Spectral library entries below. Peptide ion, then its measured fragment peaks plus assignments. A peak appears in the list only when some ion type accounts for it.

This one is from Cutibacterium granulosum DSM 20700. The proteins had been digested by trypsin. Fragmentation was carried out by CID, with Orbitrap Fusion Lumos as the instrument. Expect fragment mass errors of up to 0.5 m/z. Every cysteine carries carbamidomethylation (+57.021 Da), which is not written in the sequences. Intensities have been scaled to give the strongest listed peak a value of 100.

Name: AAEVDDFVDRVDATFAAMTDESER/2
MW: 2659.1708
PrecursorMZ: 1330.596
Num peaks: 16
520.23 78 y4
730.36 27 b7-H2O
847.49 35 b8
850.19 79 y15^2
867.32 25 y7
1030.84 100 y18^2
1088.28 75 y19^2
1139.53 22 y10-NH3
1156.56 18 y10
1257.65 23 y11
1310.69 22 y12-H2O
1332.66 52 b12
1333.75 16 b12 iso1
1698.97 20 y15
1723.01 28 b16
1913.02 28 y17
Match confidence: confident

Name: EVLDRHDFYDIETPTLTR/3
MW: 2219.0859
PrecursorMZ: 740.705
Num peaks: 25
276.17 6 y2
433.50 6 b7^2
506.89 14 b8^2
587.35 85 y5
637.06 29 b10-H2O^2
646.07 98 b10^2
670.50 10 y6-H2O
688.51 97 y6
689.48 32 y6 iso1
702.64 38 b11^2
758.06 20 b12-H2O^2
767.17 33 b12^2
799.54 17 y7-H2O
800.41 8 y7-H2O iso1
817.56 100 y7
818.54 44 y7 iso1
865.50 7 b7
882.76 6 y14^2
930.64 40 y8
931.55 26 y8 iso1
1027.69 5 y9-H2O
1045.57 18 y9
1046.60 14 y9 iso1
1208.71 12 y10
1209.76 7 y10 iso1
Match confidence: confident

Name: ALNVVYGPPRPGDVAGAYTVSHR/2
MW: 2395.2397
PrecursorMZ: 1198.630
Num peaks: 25
399.32 4 y3
840.54 3 y16^2
961.56 3 y9
1042.60 8 y10-H2O
1060.65 100 y10
1061.54 28 y10 iso1
1067.68 9 b10
1068.80 4 b10 iso1
1157.67 3 y11-H2O
1164.64 3 b11
1189.88 10 prec-H2O^2
1311.74 3 y13-H2O
1319.71 3 b13-NH3
1329.71 12 y13
1330.74 4 y13 iso1
1336.81 89 b13
1337.76 39 b13 iso1
1435.90 3 b14
1506.92 3 b15
1634.93 3 b17
1720.01 6 y17-NH3
1737.00 11 y17
1737.92 3 y17 iso1
1882.97 3 y18-NH3
1999.15 3 y19
Match confidence: confident

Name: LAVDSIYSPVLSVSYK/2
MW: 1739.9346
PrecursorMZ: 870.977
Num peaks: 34
284.26 4 b3
397.19 11 y3
399.23 9 b4
486.16 5 b5
496.30 6 y4
571.36 4 a6
581.35 17 b6-H2O
583.36 15 y5
599.40 25 b6
600.39 4 b6 iso1
696.48 10 y6
734.43 4 a7
744.45 14 b7-H2O
762.44 24 b7
763.45 6 b7 iso1
778.95 4 y14^2
831.51 12 b8-H2O
832.57 6 b8-H2O iso1
849.54 9 b8
892.55 37 y8
893.53 27 y8 iso1
979.60 60 y9
980.60 34 y9 iso1
1045.55 3 b10
1142.69 100 y10
1158.68 5 b11
1245.81 4 b12
1255.76 10 y11
1256.71 6 y11 iso1
1326.77 5 b13-H2O
1342.92 5 y12
1343.81 5 y12 iso1
1457.83 9 y13
1458.82 6 y13 iso1
Match confidence: confident

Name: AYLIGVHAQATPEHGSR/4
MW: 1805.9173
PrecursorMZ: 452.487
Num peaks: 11
136.02 11 imm(Y)
207.09 41 a2
235.11 43 b2
348.18 18 b3
438.27 2 y4-H2O
461.25 2 b4
487.56 34 y14^3
525.24 100 y15^3
527.52 2 y10^2
682.28 3 y6
683.28 1 y6 iso1
Match confidence: confident

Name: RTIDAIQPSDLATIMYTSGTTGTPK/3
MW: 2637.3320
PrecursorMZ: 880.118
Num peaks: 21
345.22 44 y3
503.35 13 y5
604.44 19 y6
643.37 24 y7-H2O
661.43 53 y7
670.41 11 b6
730.44 17 y8-H2O
739.62 24 b14-H2O^2
748.52 34 y8 or b14^2
798.54 14 b7
849.47 21 y9
895.75 13 b16^2
980.59 13 b18-H2O^2
989.70 20 b18^2
1012.54 14 y10
1013.42 10 y10 iso1
1119.45 18 b21^2
1143.56 19 y11
1144.71 9 y11 iso1
1147.84 100 b22^2
1198.40 83 b23^2
Match confidence: confident